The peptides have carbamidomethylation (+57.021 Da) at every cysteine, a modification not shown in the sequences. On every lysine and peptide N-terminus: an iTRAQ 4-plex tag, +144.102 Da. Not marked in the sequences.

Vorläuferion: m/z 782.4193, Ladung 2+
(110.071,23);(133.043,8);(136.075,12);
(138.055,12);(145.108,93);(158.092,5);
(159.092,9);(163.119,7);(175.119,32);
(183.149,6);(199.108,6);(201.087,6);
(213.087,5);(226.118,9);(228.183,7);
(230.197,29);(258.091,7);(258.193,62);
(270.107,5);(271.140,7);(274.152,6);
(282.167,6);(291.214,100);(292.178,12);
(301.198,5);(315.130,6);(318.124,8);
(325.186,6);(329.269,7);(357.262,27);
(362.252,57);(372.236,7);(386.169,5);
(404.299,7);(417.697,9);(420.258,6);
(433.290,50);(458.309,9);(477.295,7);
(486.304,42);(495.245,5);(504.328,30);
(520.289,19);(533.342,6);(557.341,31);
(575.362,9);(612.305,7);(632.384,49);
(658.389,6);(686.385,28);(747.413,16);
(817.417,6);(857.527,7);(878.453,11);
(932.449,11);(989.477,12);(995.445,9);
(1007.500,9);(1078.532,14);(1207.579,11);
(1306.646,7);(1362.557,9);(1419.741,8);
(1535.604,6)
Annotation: 291.21 y1 | 362.25 y2 | 433.29 y3 | 504.33 y4 | 575.36 y5 | 632.38 y6 | 747.41 y7 | 878.45 y8 | 1007.50 y9 | 1078.53 y10 | 1207.58 y11 | 1306.65 y12 | 258.19 b1 | 357.26 b2 | 486.30 b3 | 557.34 b4 | 686.39 b5 | 817.42 b6 | 932.45 b7 | 989.48 b8 | 495.25 y9-18^2 | 230.20 a1 | 329.27 a2 | 458.31 a3 | 658.39 a5 | 201.09 int. EA | 271.14 int. GAAA | 315.13 int. DGAA | 145.11 intact tag
Possible sequences:
- LVEAEMDGAAAAK (very strong, 99%)
Molecular formula: C61[13C]6H114N16[15N]2O22S
Explained intensity: 71%
Bonds covered: 12 of 12
Measured neutral mass: 1562.824 Da
Residues whose order the peaks leave open: none

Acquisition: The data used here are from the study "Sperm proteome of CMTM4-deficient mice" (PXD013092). The sample originates from Mus musculus. Sample details: material: sperm; itraq mix: Cmtm4 knockout and wild type. The protease used was trypsin. Spectra from Q Exactive.